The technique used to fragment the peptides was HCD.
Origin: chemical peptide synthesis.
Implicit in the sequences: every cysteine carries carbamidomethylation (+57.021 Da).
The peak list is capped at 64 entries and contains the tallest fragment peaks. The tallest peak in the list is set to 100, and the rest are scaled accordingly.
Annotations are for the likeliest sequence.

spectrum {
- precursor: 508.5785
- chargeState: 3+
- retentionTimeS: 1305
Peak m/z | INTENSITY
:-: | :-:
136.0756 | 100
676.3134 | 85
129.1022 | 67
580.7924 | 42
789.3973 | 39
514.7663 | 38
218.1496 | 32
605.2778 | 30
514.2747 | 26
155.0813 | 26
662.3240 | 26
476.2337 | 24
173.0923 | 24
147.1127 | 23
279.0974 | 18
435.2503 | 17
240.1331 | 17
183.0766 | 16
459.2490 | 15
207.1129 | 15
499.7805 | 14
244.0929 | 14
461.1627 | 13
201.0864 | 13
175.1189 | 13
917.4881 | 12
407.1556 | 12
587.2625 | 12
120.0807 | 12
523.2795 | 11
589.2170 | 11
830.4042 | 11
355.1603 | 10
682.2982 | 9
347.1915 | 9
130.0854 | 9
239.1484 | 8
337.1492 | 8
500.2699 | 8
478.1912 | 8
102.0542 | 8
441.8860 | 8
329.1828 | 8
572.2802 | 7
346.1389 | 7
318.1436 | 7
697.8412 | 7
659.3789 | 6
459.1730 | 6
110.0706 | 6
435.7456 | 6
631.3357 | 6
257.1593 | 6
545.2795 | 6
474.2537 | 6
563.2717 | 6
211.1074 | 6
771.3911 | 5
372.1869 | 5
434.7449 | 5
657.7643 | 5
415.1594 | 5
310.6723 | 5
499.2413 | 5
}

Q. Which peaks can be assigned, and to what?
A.
m/z 147.1127: y1
m/z 218.1496: y2
m/z 347.1915: y3
m/z 476.2337: y4
m/z 605.2778: y5
m/z 676.3134: y6
m/z 789.3973: y7
m/z 917.4881: y8
m/z 459.2490: y8^2+
m/z 523.2795: y9^2+
m/z 580.7924: y10^2+
m/z 662.3240: y11^2+
m/z 441.8860: y11^3+
m/z 697.8412: y12^2+
m/z 201.0864: b2
m/z 129.1022: y1-H2O
m/z 130.0854: y1-NH3
m/z 329.1828: y3-H2O
m/z 587.2625: y5-H2O
m/z 771.3911: y7-H2O
m/z 514.2747: y9-H2O^2+
m/z 514.7663: y9-NH3^2+
m/z 572.2802: y10-NH3^2+
m/z 183.0766: b2-H2O
m/z 346.1389: b3-H2O
m/z 461.1627: b4-H2O
m/z 830.4042: b7-H2O
m/z 102.0542: a1
m/z 173.0923: a2
m/z 244.0929: DQ internal
m/z 257.1593: QK internal
m/z 279.0974: YD internal
m/z 372.1869: DQK internal
m/z 407.1556: YDQ internal
m/z 459.1730: AEEE internal
m/z 478.1912: AYDQ internal
m/z 136.0756: imm Y

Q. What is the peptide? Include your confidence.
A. EAYDQKIAEEEAK
Confidence: 0.99
Not ruled out: nothing close